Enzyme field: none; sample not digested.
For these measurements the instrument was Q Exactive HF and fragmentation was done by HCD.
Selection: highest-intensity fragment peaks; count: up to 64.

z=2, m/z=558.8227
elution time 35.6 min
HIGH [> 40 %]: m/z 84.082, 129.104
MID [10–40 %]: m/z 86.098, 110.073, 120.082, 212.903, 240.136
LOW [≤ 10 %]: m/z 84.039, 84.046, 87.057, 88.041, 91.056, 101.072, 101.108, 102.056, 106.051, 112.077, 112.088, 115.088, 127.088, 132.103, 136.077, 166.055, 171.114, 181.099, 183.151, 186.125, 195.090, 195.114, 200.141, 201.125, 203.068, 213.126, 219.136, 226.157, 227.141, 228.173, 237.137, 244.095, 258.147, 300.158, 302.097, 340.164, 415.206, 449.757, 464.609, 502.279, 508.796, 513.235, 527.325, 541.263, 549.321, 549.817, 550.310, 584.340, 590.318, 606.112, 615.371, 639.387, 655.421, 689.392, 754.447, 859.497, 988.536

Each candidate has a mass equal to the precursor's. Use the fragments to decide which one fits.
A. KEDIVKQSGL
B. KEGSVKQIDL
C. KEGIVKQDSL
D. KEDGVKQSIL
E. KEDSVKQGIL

The answer is KEGIVKQDSL, option C. Compare the matched b and y ions: 4 for A, 4 for B, 10 for C, 4 for D and 4 for E.

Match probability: 99%
Peak identities:
immonium K-NH3	84.08
immonium L/I	86.10
b(2)-H2O	240.14
y(5)	590.32
y(6)	689.39
immonium E-H2O	84.05
y(8)	859.50
a(1)	101.11
p-NH3^2	550.31
y(1)	132.10
b(8)^2	449.76
b(2)	258.15
y(2)	219.14
immonium Q	101.07
immonium E	102.06
y(9)	988.54
p-H2O^2	549.82
immonium D	88.04
y(2)-H2O	201.13
b(6)	655.42
b(5)	527.33